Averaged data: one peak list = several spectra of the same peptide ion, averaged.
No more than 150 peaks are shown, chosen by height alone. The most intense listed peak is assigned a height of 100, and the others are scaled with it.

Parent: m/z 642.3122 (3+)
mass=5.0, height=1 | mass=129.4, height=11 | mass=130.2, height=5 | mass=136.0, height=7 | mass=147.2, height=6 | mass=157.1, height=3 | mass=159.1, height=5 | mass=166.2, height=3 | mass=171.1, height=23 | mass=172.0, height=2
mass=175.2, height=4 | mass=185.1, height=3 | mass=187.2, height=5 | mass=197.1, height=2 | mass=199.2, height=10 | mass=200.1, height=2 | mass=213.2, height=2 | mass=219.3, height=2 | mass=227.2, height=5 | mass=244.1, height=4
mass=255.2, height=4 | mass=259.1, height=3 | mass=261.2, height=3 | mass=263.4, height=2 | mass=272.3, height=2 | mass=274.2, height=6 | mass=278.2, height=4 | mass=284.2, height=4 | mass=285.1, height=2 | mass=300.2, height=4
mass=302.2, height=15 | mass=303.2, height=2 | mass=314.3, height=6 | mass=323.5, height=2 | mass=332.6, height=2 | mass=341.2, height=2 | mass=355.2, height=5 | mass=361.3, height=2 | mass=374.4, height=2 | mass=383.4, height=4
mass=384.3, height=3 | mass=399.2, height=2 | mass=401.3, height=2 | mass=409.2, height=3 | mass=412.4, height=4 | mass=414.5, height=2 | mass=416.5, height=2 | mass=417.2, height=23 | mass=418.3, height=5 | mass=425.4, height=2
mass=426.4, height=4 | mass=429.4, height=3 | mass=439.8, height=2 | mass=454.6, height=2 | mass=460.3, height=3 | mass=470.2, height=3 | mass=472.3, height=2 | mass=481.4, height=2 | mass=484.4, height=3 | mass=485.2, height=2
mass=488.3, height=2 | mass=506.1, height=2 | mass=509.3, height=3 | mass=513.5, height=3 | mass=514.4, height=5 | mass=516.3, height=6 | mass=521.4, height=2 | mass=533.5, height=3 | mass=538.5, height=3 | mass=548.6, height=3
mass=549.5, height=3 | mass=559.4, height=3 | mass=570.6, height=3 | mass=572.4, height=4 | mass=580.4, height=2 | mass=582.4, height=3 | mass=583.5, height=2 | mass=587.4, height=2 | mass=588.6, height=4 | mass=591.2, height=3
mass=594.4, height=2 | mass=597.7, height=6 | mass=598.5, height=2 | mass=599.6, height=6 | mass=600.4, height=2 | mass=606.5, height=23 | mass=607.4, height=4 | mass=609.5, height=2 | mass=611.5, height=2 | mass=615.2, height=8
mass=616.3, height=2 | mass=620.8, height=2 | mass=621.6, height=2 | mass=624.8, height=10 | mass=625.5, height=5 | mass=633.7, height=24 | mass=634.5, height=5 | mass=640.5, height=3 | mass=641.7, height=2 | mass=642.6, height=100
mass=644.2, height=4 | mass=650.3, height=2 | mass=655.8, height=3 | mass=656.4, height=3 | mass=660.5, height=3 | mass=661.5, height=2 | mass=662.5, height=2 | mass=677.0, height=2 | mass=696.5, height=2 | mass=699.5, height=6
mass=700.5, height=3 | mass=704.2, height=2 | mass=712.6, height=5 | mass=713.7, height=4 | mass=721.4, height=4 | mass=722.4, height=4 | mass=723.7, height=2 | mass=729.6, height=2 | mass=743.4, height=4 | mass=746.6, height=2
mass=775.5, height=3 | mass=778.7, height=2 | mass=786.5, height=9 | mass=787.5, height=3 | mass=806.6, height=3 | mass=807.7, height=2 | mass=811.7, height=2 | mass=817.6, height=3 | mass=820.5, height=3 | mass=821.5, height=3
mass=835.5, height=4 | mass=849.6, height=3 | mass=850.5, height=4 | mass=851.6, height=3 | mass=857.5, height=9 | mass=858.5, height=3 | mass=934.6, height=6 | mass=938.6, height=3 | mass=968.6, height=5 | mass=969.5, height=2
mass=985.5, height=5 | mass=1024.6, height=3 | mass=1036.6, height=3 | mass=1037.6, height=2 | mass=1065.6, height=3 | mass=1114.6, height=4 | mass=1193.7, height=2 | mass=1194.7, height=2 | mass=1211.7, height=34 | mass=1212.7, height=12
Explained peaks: 147.2 -> y1, 278.2 -> y2, 514.4 -> y4, 699.5 -> y6, 786.5 -> y7, 857.5 -> y8, 429.4 -> y8^2, 985.5 -> y9, 1114.6 -> y10, 1211.7 -> y11, 606.5 -> y11^2, 806.6 -> y14^2, 199.2 -> b2, 314.3 -> b3, 570.6 -> b10^2, 261.2 -> y2-NH3, 968.6 -> y9-NH3, 1193.7 -> y11-H2O, 696.5 -> b6-H2O, 171.1 -> a2, 633.7 -> b12-H2O^2 or b12-NH3^2, 159.1 -> imm(W), 700.5 -> y6 iso1, 787.5 -> y7 iso1, 858.5 -> y8 iso1, 969.5 -> y9-NH3 iso1, 1194.7 -> y11-H2O iso1, 1212.7 -> y11 iso1
Shortlist:
1. VVDWDVPEQASGQHVMK, almost certain
Mods: none | Chemical formula: C84H129N23O27S | Calculated mass: 1923.9149 Da | Cleavages seen: 11 of 16

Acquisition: The sample under study is from Zea mays. Fragmentation = HCD. Fragments were measured at unit resolution, so match them within 0.5 m/z.